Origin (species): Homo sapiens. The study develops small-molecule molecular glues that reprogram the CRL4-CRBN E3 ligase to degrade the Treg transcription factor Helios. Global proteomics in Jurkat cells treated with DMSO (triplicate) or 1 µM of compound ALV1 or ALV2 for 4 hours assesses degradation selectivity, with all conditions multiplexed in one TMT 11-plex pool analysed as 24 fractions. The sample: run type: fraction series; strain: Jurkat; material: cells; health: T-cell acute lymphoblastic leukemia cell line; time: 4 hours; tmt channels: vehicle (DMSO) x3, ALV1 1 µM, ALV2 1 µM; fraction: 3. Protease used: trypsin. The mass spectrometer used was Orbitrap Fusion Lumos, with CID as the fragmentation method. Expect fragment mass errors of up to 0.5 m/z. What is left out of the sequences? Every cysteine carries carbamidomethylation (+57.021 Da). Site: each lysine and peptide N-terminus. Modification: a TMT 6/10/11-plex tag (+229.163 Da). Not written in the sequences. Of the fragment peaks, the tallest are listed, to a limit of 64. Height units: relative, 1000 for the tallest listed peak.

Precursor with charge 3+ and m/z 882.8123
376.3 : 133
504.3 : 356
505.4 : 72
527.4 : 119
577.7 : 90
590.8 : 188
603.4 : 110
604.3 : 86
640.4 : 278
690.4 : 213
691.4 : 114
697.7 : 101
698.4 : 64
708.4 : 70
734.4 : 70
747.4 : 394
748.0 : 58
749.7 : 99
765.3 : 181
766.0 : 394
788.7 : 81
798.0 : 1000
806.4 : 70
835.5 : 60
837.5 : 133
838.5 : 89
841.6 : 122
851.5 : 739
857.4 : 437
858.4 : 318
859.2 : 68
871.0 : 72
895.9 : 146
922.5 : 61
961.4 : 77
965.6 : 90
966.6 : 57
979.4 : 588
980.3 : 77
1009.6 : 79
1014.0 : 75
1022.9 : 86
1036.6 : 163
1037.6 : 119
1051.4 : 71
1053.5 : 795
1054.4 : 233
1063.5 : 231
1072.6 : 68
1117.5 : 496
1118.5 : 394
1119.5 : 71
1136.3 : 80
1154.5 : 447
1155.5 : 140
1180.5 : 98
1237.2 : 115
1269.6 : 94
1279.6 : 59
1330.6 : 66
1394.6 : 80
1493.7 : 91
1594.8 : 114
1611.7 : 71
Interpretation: SSPQDLPYPDPAIAQFSVQK - 0.99
Mods: only the fixed ones; Formula: C115[13C]8H190N26[15N]2O36; Calculated mass: 2645.4107 Da; Intensity explained: 39%; Taxon: Homo sapiens; Order taken from the database: S1-Q4, D5-L6, P7-Y8, P9-A12
Ions assigned: y1+ +K (376.3) | y2+ +Q (504.3) | y3+ +V (603.4) | y4+ +S (690.4) | y5+ +F (837.5) | y6+ +Q (965.6) | y7+ +A (1036.6) | y12++ (765.3) | y14++ +PY (895.9) | y16++ +DL (1009.6) | b6+ (857.4) | b8+ +PY (1117.5) | b12++ (749.7) | b14++ +IA (841.6) | b16++ +QF (979.4) | b17++ +S (1022.9) | b19++ +VQ (1136.3) | b18-H2O++ or b18-NH3++ (1063.5) | y2+ 13C (505.4) | y4+ 13C (691.4) | y5+ 13C (838.5) | y6+ 13C (966.6) | y7+ 13C (1037.6) | b8+ 13C (1118.5)